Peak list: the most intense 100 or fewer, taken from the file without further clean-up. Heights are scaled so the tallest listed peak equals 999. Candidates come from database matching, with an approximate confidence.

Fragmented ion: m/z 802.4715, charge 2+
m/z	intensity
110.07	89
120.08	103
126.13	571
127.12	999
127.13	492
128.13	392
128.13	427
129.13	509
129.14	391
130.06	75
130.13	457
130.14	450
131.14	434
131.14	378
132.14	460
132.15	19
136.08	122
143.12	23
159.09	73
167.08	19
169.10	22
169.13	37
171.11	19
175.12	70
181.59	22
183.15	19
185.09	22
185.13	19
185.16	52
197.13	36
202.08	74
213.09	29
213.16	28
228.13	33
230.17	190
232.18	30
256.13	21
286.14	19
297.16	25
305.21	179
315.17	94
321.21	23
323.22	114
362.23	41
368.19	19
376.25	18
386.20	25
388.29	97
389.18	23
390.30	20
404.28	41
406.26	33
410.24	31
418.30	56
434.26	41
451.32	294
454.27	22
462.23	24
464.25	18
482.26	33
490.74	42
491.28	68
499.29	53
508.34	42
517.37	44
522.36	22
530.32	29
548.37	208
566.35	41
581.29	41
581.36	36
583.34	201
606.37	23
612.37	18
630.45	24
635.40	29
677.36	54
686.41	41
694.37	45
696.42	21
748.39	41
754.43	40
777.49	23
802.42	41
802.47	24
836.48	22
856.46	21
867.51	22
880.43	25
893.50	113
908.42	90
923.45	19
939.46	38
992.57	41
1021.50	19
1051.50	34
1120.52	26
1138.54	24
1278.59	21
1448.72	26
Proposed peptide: SNLLALVGGGSSPK[TMTpro]
Match probability: 0.99
Modifications: a TMTpro tag on K14 | Formula: C64[13C]7H123N17[15N]2O22 | Explained intensity: 70% | Bonds covered: 9 of 13 | Protein: WD repeat domain phosphoinositide-interacting protein 4 (Wdr45, Q91VM3) | Residues: 60-73 | Species: Mus musculus | Precursor neutral mass: 1602.928 Da | Residues the ladder does not order: S1-N2, L4-A5, G9-S11
Peaks accounted for:
- reporter ion, 126.13
- reporter ion, 127.12
- reporter ion, 127.13
- reporter ion, 128.13
- reporter ion, 128.13
- reporter ion, 129.13
- reporter ion, 129.14
- reporter ion, 130.13
- reporter ion, 130.14
- reporter ion, 131.14
- reporter ion, 131.14
- reporter ion, 132.14
- reporter ion, 132.15
- b2+, 202.08
- b3-H2O+, 297.16
- tag ion, 305.21
- b3+, 315.17
- b4-H2O+, 410.24
- y1+, 451.32
- b5-NH3+, 482.26
- b5+, 499.29
- y2+, 548.37
- b6+, 612.37
- y3+, 635.40
- precursor++, 802.47
- y6+, 836.48
- y7+, 893.50
- y8+, 992.57

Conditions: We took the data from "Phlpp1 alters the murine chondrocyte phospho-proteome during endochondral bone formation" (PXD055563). Derived from Mus musculus. Recorded for this sample: material: chondrocytes; extract: total protein (unenriched); fraction: 01. Proteins were proteolysed with trypsin. Recorded on Orbitrap Fusion Lumos.